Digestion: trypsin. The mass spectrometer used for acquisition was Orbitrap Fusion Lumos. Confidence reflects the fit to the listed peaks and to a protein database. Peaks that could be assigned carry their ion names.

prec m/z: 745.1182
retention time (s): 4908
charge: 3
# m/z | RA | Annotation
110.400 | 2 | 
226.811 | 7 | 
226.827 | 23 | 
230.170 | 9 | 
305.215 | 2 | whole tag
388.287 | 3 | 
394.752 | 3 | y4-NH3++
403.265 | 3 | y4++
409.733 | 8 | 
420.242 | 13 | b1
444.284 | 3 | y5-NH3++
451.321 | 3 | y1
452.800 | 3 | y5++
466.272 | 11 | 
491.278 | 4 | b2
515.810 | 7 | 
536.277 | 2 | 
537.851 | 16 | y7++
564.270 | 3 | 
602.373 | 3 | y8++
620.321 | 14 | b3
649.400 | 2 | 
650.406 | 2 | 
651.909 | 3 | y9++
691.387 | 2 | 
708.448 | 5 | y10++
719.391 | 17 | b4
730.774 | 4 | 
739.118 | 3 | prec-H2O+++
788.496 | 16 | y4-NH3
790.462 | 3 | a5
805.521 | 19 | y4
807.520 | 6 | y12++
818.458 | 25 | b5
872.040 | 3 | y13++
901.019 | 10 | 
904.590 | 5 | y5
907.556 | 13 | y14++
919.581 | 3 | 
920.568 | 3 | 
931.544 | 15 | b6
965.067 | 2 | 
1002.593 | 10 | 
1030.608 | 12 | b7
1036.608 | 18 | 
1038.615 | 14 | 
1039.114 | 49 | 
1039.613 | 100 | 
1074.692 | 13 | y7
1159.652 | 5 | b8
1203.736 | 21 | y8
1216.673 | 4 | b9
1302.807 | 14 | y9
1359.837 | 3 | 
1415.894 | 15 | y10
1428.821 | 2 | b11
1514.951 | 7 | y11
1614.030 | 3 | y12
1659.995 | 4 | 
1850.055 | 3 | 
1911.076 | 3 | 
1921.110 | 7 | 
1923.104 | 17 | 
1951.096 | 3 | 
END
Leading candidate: [TMTpro]-DAEVVLVEGLVPTRK[TMTpro], confident, 99%
Monoisotopic mass: 2232.3339 Da
Intensity explained: 47%
Backbone bonds with an ion: 12 of 14
Measured neutral mass: 2232.333 Da
Order not shown by the fragments: P12-R14